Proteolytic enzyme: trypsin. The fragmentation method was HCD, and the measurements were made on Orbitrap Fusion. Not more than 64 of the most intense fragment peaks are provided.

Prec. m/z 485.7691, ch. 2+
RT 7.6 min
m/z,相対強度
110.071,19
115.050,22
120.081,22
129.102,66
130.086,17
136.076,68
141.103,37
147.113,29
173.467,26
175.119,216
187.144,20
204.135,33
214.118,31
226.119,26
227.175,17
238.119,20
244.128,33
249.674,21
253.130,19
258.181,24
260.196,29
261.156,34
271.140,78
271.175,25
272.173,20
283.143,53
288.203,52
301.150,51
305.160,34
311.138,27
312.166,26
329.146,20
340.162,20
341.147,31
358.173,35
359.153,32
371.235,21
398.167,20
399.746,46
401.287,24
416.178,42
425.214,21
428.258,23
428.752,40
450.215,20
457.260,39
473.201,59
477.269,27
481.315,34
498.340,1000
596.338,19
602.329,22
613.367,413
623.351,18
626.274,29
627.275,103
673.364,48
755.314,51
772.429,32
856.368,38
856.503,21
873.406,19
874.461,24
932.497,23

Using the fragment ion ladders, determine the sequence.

Charge 2+ and m/z 485.7691 put the neutral mass of the precursor at 969.524 Da.

y series read C-terminus first; origin at water plus a proton (19.018):
y1 175.119: +156.101 = R
y2 288.203: +113.084 = L/I
y3 401.287: +113.084 = L/I
y4 498.340: +97.053 = P
y5 613.367: +115.027 = D
Gap from the last y ion to MH+: 357.16 = unidentified residues

b ladder as read from the N-terminus, with a proton (1.007) as the base:
b ion 358.173: +357.166 = unidentified residues
b ion 473.201: +115.028 = D

From these steps alone: (357.166 Da)DPLLR. Leu and Ile weigh the same, so both are written L.

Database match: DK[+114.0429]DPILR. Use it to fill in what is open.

The gap of 357.166 is DK[+114.0429], calculated 357.165.
The whole peptide comes to 969.524 Da, against 969.524 measured.

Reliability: almost certain, 99%
Peaks accounted for: 175.12 is y1, 227.18 is int(IL), 249.67 is y4++, 271.18 is y2-NH3, 288.20 is y2, 340.16 is b2-H2O, 341.15 is b2-NH3, 358.17 is b2, 401.29 is y3, 428.26 is y6++, 473.20 is b3, 481.32 is y4-NH3, 498.34 is y4, 596.34 is y5-NH3, 613.37 is y5